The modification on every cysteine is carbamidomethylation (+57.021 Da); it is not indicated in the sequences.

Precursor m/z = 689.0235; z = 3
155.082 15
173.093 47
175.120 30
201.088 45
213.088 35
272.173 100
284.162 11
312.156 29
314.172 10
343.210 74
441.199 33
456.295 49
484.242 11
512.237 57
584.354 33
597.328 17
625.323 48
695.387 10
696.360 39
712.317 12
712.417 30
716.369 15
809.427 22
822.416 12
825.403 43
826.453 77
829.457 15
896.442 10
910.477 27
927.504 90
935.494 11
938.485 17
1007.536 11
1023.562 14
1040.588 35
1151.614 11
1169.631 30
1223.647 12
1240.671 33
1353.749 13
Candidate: AEPDVEALAELTNQQLAPR
Posterior probability: 99%
Molecular formula: C88H145N25O32
Calculated mass: 2064.0487 Da
Precursor mass error: -0.0 ppm
Explained intensity: 87%
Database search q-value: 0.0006
Observed mass: 2064.049 Da
Residues the ladder does not order: A1-E2, P3-V5, E6-A7
Annotation: 173.093 (a2); 175.120 (y1); 201.088 (b2); 213.088 (int(PD)); 272.173 (y2); 312.156 (int(PDV)); 314.172 (int(EAL)); 343.210 (y3); 441.199 (int(EPDV)); 456.295 (y4); 484.242 (a5); 512.237 (b5); 584.354 (y5); 625.323 (int(PDVEAL)); 695.387 (y6-NH3); 712.317 (b7); 712.417 (y6); 809.427 (y7-NH3); 825.403 (b8); 826.453 (y7); 896.442 (b9); 910.477 (y8-NH3); 927.504 (y8); 1023.562 (y9-NH3); 1040.588 (y9); 1151.614 (y10-H2O); 1169.631 (y10); 1223.647 (y11-NH3); 1240.671 (y11); 1353.749 (y12)

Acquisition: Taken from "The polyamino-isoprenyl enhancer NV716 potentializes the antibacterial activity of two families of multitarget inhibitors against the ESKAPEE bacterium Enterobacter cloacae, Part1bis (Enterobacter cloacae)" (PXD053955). Sampled organism(s): Enterobacter cloacae. Recorded for this sample: strain: ATCC 23355; material: cell lysate; extract: streptavidin enrichment of click-labelled proteins. Proteins were subjected to digestion with trypsin. Measurements were performed with Q Exactive Plus as the instrument. Peaks come from MaxQuant's processed lists, in which most multiply charged fragments are given as 1+.